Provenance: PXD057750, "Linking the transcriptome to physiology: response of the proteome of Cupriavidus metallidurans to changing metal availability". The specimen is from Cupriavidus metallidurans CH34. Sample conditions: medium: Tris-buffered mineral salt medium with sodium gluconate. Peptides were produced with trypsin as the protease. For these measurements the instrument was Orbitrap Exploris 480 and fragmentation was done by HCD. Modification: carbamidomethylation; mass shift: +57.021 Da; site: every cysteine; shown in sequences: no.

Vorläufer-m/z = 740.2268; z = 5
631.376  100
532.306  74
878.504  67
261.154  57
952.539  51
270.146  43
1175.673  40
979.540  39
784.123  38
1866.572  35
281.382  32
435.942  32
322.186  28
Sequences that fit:
- SSLVAHLVAQTQLEAKAVKTVLAHLENTIVSALNK	60%
Observed mass: 3696.098 Da
Marked peaks: y2 = 261.154, b3-H2O = 270.146, internal AHL = 322.186, y5 = 532.306, y6 = 631.376, b9 = 878.504, b19-NH3++ = 979.540